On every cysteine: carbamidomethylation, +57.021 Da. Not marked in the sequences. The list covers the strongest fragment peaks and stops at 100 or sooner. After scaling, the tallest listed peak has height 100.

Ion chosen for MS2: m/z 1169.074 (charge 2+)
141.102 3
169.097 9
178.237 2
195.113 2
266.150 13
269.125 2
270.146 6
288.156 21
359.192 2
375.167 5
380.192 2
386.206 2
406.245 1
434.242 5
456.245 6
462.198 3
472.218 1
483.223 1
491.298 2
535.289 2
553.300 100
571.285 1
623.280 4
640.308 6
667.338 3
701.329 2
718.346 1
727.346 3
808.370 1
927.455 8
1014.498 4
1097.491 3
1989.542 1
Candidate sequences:
  GASAVNAFSEYLLSPYNPPAPAT	99%
Intensity explained: 94% | Bonds covered: 11 of 22 | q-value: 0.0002 | Protein: ATPase ASNA1 homolog (LOC113504073, A0A7E5WNR1) | Taxon: Trichoplusia ni
Annotation: {"internal PA-CO": 141.102, "internal PA": 169.097, "internal PP": 195.113, "internal PPA": 266.150, "b4-H2O+": 269.125, "y3-H2O+": 270.146, "y3+": 288.156, "y4+": 359.192, "internal PYN": 375.167, "internal NPPA": 380.192, "b5+": 386.206, "internal PPAPA": 434.242, "y5+": 456.245, "internal SPYN": 462.198, "internal PYNP": 472.218, "b6-NH3+": 483.223, "y6-H2O+": 535.289, "y6+": 553.300, "b7+": 571.285, "internal PYNPPA": 640.308, "y7+": 667.338, "b8-NH3+": 701.329, "b8+": 718.346, "y9+": 927.455, "y10+": 1014.498, "b11+": 1097.491}

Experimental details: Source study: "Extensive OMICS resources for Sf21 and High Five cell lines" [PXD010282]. Organisms in this study: Spodoptera frugiperda and Trichoplusia ni. Sample conditions: strain: High Five; material: cells; extract: tryptic peptides, high pH reversed-phase prefractionated; method: MaxQuant Andromeda peak list, HCD FTMS. Digestion enzyme: trypsin. The software merged each recognised isotope cluster into one peak at charge 1.